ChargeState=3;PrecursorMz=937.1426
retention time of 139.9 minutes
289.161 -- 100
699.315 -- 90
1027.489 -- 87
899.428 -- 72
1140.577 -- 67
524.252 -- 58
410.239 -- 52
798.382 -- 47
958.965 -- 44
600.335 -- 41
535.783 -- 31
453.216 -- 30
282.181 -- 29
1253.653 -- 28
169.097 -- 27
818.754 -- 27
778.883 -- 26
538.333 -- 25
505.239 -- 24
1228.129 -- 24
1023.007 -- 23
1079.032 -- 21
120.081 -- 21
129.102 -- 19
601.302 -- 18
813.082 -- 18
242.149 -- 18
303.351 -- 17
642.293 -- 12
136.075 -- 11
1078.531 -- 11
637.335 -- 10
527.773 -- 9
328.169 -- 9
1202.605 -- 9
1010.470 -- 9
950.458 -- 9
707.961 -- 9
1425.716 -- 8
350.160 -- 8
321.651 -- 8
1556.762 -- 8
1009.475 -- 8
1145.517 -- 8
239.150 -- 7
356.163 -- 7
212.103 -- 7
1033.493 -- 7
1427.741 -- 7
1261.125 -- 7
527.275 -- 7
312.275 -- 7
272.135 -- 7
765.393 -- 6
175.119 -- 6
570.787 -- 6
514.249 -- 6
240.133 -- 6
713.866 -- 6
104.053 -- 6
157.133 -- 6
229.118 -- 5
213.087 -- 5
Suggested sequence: (pyro)-QMIPALQKPSYANMIIQTVGHTDNR 0.99
Calculated mass: 2808.4051 Da
Mass error: +0.3 ppm
Intensity explained: 78%
Backbone bonds with an ion: 17 of 24
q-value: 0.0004
Precursor neutral mass: 2808.406 Da
Stretches of unproven order: Q1-I3, P9-N13, T22-D23
Peaks accounted for: 289.161 [y(2)] | 699.315 [y(6)] | 1027.489 [y(9)] | 899.428 [y(8)] | 1140.577 [y(10)] | 524.252 [b(5)] | 410.239 [internal-PALQ] | 798.382 [y(7)] | 958.965 [y(17)^2] | 453.216 [b(4)] | 282.181 [internal-IPA] | 1253.653 [y(11)] | 169.097 [internal-PA] | 818.754 [y(22)^3] | 778.883 [b(14)^2] | 538.333 [internal-PALQK] | 505.239 [y(4)] | 1023.007 [y(18)^2] | 1079.032 [y(19)-NH3^2 iso1] | 242.149 [internal-LQ] | 642.293 [y(5)] | 136.075 [immonium Y] | 1078.531 [y(19)-NH3^2] | 637.335 [b(6)] | 328.169 [a(3)] | 1010.470 [y(9)-NH3] | 950.458 [y(17)-NH3^2] | 1425.716 [b(13)] | 350.160 [y(6)^2] | 321.651 [y(5)^2] | 1556.762 [b(14)] | 1009.475 [y(9)-H2O] | 356.163 [b(3)] | 1261.125 [b(23)^2] | 272.135 [y(2)-NH3] | 765.393 [b(7)] | 175.119 [y(1)] | 570.787 [y(10)^2] | 514.249 [y(9)^2] | 104.053 [immonium M]

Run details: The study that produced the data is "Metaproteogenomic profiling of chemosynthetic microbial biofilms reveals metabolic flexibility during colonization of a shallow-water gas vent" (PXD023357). Sample conditions: organism: microbial mat metagenome (Epsilon- and Gammaproteobacteria); material: filamentous microbial biofilm; setting: shallow-water marine gas vent, about 3 m depth; extract: total protein, Laemmli buffer and urea, in-gel trypsin digest; method: label-free nanoLC-MS/MS, C18, Q Exactive HF, data-dependent acquisition. The digestion used trypsin.